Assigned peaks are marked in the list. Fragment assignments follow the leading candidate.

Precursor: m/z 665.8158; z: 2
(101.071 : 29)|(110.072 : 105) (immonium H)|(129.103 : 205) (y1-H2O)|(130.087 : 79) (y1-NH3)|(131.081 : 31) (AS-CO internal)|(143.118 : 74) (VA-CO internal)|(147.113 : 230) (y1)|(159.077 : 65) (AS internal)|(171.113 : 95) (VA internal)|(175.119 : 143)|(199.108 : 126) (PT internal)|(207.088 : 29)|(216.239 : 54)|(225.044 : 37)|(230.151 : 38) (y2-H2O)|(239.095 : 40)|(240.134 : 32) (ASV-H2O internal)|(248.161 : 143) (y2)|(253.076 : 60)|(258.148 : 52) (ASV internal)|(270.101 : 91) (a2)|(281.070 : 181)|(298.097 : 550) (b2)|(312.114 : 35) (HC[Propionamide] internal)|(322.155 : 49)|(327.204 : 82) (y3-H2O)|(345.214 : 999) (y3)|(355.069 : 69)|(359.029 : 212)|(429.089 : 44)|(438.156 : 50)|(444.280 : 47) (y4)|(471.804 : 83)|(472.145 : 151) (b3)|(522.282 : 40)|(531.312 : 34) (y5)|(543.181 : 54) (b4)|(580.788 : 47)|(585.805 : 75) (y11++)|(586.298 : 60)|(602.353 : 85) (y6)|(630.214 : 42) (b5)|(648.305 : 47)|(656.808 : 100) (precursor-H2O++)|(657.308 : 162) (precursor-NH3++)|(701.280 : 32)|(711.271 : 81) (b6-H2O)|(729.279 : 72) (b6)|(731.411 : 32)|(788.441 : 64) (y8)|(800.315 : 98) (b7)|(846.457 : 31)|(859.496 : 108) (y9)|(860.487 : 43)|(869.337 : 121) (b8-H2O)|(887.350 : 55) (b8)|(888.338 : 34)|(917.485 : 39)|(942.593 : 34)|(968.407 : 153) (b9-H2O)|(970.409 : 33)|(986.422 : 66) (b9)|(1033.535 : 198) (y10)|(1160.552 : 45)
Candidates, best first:
  C[Carbamidomethyl]HC[Propionamide]ASVASVPTK 0.90
Mods: carbamidomethylation on C1 and propionamide on C3
Calculated monoisotopic mass: 1329.6169 Da
Precursor mass error: +0.1 ppm
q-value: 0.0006
Protein match: Inositol 2-dehydrogenase (Esi_0022_0162, D8LIK6)
Residues: 17-28
Protein's organism: Ectocarpus siliculosus
Precursor neutral mass: 1329.617 Da
Residues whose order the peaks leave open: none

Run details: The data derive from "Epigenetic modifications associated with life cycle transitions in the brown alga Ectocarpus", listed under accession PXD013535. Material from Ectocarpus siliculosus was analysed. Sample details: strain: Ec32; material: histones from isolated nuclei; extract: acid-extracted histones, SDS-PAGE gel band, protease digest. Cleaved with trypsin. Recorded with HCD fragmentation (instrument: Q Exactive HF-X).